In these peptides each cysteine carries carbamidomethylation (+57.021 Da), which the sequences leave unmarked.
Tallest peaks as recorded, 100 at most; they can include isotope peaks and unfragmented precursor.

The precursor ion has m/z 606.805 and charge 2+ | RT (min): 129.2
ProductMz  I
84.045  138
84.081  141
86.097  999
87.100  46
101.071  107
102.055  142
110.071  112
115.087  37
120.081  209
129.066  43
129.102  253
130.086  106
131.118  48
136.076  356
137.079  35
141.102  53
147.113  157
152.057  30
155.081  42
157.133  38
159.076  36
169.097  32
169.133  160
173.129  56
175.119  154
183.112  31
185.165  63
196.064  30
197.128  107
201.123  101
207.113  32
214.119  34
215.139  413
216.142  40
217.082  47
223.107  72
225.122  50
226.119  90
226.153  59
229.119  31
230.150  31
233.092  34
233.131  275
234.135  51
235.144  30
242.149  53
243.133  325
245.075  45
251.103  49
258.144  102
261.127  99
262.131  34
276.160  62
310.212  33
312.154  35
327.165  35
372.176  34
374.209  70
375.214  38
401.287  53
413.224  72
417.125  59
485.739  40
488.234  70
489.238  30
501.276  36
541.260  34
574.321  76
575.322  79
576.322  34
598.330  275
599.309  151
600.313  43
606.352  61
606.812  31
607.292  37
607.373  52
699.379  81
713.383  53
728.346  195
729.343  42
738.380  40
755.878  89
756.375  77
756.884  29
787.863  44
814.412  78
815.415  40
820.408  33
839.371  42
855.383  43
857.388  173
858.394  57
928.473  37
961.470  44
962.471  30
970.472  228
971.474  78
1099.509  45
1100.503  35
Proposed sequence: LELEEWHTR (99%)
Chemical formula: C54H81N15O17
Share of listed intensity explained: 41%
Bonds covered: 7 of 8
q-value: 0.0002
Species: Danio rerio
Order taken from the database: H7-T8
Matched peaks: [(84.045, "immonium E-H2O"), (86.097, "immonium L/I"), (87.100, "immonium L/I+i"), (102.055, "immonium E"), (110.071, "immonium H"), (175.119, "y1"), (215.139, "a2"), (216.142, "a2+i"), (225.122, "b2-H2O"), (243.133, "b2"), (372.176, "ELE internal"), (413.224, "y3"), (485.739, "y7^2"), (541.260, "y8-H2O^2"), (599.309, "y4"), (600.313, "y4+i"), (728.346, "y5"), (729.343, "y5+i"), (839.371, "y6-H2O"), (857.388, "y6"), (858.394, "y6+i"), (970.472, "y7"), (971.474, "y7+i"), (1099.509, "y8"), (1100.503, "y8+i")]

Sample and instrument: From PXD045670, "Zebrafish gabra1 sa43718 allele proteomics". Organism(s): Danio rerio. Sample conditions: material: whole brain homogenate. The protein sample was treated with trypsin for digestion. Instrument: Q Exactive.